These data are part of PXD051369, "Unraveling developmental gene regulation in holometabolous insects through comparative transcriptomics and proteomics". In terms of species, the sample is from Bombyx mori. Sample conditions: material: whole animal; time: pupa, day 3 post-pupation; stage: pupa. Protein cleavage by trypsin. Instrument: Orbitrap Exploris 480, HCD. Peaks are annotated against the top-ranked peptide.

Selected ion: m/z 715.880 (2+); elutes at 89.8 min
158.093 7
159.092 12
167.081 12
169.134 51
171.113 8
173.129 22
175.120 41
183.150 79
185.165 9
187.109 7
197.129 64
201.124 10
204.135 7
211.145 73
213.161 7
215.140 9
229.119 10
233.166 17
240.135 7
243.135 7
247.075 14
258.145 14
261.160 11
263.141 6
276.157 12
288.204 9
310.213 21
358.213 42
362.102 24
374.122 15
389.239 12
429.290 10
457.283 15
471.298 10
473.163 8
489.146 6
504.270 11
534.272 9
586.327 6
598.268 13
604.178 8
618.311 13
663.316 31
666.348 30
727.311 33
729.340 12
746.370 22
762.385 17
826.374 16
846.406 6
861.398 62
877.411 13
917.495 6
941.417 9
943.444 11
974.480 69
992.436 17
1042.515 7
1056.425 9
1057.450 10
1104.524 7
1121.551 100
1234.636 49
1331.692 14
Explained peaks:
276.157,y2 +EK
389.239,y3 +L
504.270,y4 +D
618.311,y5 +N
746.370,y6 +Q
861.398,y7 +D
974.480,y8 +I
1121.551,y9 +F
1234.636,y10 +L
1331.692,y11 +P
666.348,y11(2+)
197.129,b2 +VP
310.213,b3 +L
457.283,b4 +F
1042.515,b9
258.145,y2-18
729.340,y6-17
1104.524,y9-17
169.134,a2
429.290,a4
183.150,int. PL-28
201.124,int. ID-28
211.145,int. PL
215.140,int. LE-28
229.119,int. ID
233.166,int. LF-28
243.135,int. LE
261.160,int. LF
358.213,int. PLF
471.298,int. PLFI
473.163,int. DQND
586.327,int. PLFID
Top candidate: VPLFIDQNDLEK
Probability correct: 0.99
Molecular formula: C65H103N15O21
Theoretical neutral mass: 1429.7453 Da
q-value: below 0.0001
From protein: Uncharacterized protein (A0A8R1WJM9)
Organism: Bombyx mori
Precursor neutral mass: 1429.745 Da